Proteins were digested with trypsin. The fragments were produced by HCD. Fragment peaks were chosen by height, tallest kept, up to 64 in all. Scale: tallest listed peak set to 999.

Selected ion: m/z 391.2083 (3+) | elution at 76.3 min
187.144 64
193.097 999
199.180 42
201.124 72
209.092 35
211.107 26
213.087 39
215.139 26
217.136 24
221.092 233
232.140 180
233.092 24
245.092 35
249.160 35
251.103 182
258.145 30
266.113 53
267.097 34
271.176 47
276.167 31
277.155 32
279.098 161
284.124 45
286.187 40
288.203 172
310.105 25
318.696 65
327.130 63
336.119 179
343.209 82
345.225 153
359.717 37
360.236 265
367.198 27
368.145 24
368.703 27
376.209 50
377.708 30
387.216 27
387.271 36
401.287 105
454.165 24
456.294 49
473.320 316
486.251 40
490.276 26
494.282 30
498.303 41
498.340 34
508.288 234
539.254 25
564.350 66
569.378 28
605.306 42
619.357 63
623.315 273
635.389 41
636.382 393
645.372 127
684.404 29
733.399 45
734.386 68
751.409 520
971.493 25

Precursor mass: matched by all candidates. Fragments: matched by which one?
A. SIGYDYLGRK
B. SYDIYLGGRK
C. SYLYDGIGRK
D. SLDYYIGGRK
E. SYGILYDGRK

A fits best. The b and y ion matches total 10 for A, 2 for B, 4 for C, 4 for D and 4 for E.

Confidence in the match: 0.99
Fragment annotation: b2 at 201.124; b3 at 258.145; y2-NH3 at 286.187; y5²⁺ at 318.696; int(GYD) at 336.119; y3-NH3 at 343.209; y3 at 360.236; y6²⁺ at 376.209; y4-NH3 at 456.294; y4 at 473.320; y8²⁺ at 486.251; int(YLGR) at 490.276; y5-NH3 at 619.357; y5 at 636.382; y6-H2O at 733.399; y6-NH3 at 734.386; y6 at 751.409; y8 at 971.493